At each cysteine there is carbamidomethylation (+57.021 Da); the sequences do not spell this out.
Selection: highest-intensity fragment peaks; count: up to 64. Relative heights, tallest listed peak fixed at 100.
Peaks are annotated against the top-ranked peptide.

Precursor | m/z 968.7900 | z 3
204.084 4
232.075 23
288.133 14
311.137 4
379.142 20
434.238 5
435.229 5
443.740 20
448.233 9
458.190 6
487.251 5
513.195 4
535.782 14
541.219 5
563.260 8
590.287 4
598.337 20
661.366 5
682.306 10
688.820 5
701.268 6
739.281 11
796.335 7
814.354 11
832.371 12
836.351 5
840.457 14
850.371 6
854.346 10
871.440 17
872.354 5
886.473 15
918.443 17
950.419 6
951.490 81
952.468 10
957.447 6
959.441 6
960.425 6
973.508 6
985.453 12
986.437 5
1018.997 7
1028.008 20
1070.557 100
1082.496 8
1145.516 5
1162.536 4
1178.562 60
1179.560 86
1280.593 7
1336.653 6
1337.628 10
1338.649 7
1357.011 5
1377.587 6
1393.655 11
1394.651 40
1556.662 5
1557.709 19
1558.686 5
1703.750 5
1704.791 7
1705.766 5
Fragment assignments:
  435.23 y8-NH3++
  443.74 y8++
  458.19 int(PGTSD)
  487.25 y9++
  535.78 y10++
  661.37 y6
  832.37 b9-H2O
  850.37 b9
  871.44 y17++
  886.47 y8
  973.51 y9
  1019.00 y20-H2O++
  1028.01 y20++
  1070.56 y10
  1145.52 b12-H2O
  1178.56 y23++
  1703.75 b18-H2O
Interpretation: STSDSASTLPDTPGTSDTLPSPQTNTLGR (probable)
Modifications: none | Formula: C118H194N34O51 | Theoretical neutral mass: 2903.3632 Da | Share of listed intensity explained: 35% | Measured neutral mass: 2903.348 Da | Stretches of unproven order: S1-A6, S7-L9, P10-T12, P13-L19, P22-Q23, T24-R29

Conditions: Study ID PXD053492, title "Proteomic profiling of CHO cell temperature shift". The biological source of the sample is Cricetulus griseus. Recorded for this sample: strain: CHO-K1 (monoclonal antibody producing); material: cells; medium: SFM-II; treatment: 37 °C (no shift). Peptides were produced with trypsin as the protease. Which instrument and fragmentation? Orbitrap Eclipse and HCD.